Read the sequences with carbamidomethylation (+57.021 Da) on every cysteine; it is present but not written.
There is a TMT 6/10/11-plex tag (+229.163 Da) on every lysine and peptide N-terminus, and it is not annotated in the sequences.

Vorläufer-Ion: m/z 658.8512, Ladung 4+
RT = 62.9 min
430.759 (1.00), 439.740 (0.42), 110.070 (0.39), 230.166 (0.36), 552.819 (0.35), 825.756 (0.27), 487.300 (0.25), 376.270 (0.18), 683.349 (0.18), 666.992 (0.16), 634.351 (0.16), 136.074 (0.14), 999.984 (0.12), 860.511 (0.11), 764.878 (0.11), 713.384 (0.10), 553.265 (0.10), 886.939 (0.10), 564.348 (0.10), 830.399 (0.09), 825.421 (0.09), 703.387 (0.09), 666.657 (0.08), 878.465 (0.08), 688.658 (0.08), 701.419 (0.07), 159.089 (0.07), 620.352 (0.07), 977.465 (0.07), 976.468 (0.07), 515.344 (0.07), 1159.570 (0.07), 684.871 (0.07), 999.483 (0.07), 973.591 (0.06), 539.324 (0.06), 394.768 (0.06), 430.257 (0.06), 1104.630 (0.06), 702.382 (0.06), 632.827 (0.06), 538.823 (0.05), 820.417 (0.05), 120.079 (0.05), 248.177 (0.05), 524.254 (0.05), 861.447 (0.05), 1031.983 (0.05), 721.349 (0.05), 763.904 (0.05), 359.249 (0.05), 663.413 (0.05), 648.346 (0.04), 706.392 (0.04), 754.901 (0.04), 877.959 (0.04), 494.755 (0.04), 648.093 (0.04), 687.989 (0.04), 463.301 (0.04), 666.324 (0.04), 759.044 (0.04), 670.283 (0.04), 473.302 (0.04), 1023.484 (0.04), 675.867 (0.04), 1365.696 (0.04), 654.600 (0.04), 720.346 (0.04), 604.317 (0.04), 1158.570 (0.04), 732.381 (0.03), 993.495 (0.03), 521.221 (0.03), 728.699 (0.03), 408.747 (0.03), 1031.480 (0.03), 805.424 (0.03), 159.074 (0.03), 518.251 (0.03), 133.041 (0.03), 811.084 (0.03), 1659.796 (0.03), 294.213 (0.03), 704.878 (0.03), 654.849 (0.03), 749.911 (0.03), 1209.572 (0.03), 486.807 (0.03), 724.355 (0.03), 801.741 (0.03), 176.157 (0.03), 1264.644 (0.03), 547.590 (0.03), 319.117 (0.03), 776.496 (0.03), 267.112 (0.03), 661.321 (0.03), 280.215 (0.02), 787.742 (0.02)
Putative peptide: KGTDIMYTGTLDCWRK (prob. 99%)
Mods: only the fixed ones
Molecular formula: C108[13C]12H193N26[15N]3O32S2
Mass error: -13.8 ppm
Bonds covered: 11 of 15
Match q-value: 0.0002
Taxon: Mus musculus
Neutral mass: 2631.376 Da
Ions assigned: 133.04: imm(C(cam)), 136.07: imm(Y), 159.07: int. GT, 159.09: imm(W), 230.17: cleaved tag, 294.21: b1++, 376.27: y1, 430.76: b4++, 439.74: y4++, 487.30: b5++, 515.34: y2-NH3, 552.82: b6++, 604.32: y7++, 632.83: y8++, 634.35: b7++, 654.60: precursor-NH3++++, 654.85: precursor-NH3++++ 13C, 675.87: b8-H2O++, 683.35: y9++, 684.87: b8++, 701.42: y3-NH3, 713.38: b9++, 754.90: b10-H2O++, 763.90: b10++, 764.88: y10++, 830.40: y11++, 860.51: b4, 861.45: y4-NH3, 877.96: b12++, 878.47: y4, 886.94: y12++, 973.59: b5, 976.47: y5-NH3, 977.47: y5-NH3 13C, 993.50: y5, 1023.48: y15++, 1104.63: b6, 1264.64: y8, 1365.70: y9, 1659.80: y11

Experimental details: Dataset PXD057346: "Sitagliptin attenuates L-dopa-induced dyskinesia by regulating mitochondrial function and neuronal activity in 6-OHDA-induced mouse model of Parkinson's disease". Source organism: Mus musculus. Sample conditions: run type: fraction series; material: striatum; mixed conditions: vehicle + L-dopa and sitagliptin + L-dopa; fraction: fraction 11. Proteins were proteolysed with trypsin. Data were collected with HCD fragmentation on Orbitrap Exploris 240.